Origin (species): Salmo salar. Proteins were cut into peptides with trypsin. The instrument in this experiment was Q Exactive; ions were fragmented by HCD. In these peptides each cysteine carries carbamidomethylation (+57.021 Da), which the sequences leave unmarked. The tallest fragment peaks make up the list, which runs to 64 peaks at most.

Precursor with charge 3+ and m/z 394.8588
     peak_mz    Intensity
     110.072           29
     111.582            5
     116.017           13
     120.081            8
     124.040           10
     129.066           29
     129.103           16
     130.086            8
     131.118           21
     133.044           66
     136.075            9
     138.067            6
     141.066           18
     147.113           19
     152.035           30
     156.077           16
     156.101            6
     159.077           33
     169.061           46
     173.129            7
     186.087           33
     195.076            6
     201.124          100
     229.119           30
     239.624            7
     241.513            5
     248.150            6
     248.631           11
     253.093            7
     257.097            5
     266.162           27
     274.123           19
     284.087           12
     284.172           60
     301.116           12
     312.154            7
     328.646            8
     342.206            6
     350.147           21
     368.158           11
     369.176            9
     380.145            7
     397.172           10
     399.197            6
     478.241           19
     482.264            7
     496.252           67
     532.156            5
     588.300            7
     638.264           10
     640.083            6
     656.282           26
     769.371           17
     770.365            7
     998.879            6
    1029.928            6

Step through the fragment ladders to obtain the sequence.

Precursor m/z 394.8588 at 3+ works out to 1181.555 Da neutral mass.

The y ions, taken from the C-terminus, build up from water plus a proton (19.018):
y1 147.113: +128.095 = K
y2 284.172: +137.059 = H
y3 399.197: +115.025 = D
y4 496.252: +97.055 = P
y5 656.282: +160.030 = C(+57.02)
y6 769.371: +113.089 = L/I
The whole peptide (MH+) lies 413.19 above the last y ion, matching a stretch that the mass alone does not identify

With a proton (1.007) as the starting point, the b ladder from the N-terminus reads:
b2 186.087: +185.080 = possibly A + N, or G + Q (order not shown)
b3 301.116: +115.029 = D

Joining the ladders at b 301.116 and y 769.371: 113.08 = L/I

Sequence with mass gaps: (185.080 Da)DLLCPDHK. Any L could be I.

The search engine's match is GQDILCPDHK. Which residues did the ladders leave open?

- GQ: calculated 185.080, observed 185.080
The peptide's calculated mass is 1181.550 Da.

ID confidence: 99%
Fragment assignments:
mz,ion
110.072,immonium H
129.103,y1-H2O
130.086,y1-NH3
133.044,immonium C(cam)
147.113,y1
169.061,b2-NH3
186.087,b2
239.624,y4-H2O 2+
248.631,y4 2+
266.162,y2-H2O
284.087,b3-NH3
284.172,y2
301.116,b3
328.646,y5 2+
342.206,DIL internal
350.147,PDH internal
397.172,b4-NH3
399.197,y3
478.241,y4-H2O
496.252,y4
638.264,y5-H2O
656.282,y5
769.371,y6